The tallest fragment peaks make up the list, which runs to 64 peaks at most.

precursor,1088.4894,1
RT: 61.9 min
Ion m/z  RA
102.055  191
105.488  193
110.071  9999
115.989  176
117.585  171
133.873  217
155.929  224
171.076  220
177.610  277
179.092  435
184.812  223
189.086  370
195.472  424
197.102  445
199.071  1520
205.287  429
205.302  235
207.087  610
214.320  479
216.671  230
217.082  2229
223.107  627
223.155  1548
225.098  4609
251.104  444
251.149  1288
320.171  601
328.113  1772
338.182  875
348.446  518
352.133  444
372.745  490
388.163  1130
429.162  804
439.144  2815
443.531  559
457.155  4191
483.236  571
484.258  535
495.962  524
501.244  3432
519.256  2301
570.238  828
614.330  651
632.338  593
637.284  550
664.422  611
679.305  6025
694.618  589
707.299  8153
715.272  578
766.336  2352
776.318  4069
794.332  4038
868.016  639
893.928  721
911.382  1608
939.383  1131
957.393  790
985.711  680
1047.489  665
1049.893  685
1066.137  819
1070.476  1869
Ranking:
1) (pyro)-QESELHSYL: secure
Mods: cyclisation to pyroglutamate on the N-terminus
Monoisotopic mass: 1087.4822 Da
Precursor mass error: -0.1 ppm
Share of listed intensity explained: 82%
Cleavages seen: 6 of 8
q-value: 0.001
Source protein: E3 ubiquitin-protein ligase CHIP (STUB1, Q9UNE7)
Protein positions: 157-165
Taxon: Homo sapiens
Neutral mass: 1087.482 Da
Order not shown by the fragments: Q1-S3
Peak labels:
imm. H	110.071
b6	707.299
a6	679.305
internal HS	225.098
b4	457.155
b7-18	776.318
b7	794.332
y4-18	501.244
b4-18	439.144
a7	766.336
y4	519.256
internal ES	217.082
precursor-18	1070.476
b3	328.113
internal LH-28	223.155
internal ES-18	199.071
internal LH	251.149
b8-18	939.383
internal HSY	388.163
internal LHS	338.182
b5	570.238
a4	429.162
b8	957.393
y5-18	614.330
internal SY-28	223.107
internal HS-18	207.087
internal LHS-18	320.171
y5	632.338
internal HS-28	197.102
internal SY	251.104
internal ES-28	189.086
imm. E	102.055

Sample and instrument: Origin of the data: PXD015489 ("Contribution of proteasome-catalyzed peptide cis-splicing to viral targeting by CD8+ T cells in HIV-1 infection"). The specimen is from Homo sapiens. Sample details: strain: C8166; material: T cell line cells; treatment: HIV-1 IIIB infection; extract: HLA class I-bound peptides (W6/32 immunoprecipitation). Digestion protocol: none (no protease). Spectrometer: Orbitrap Fusion Lumos.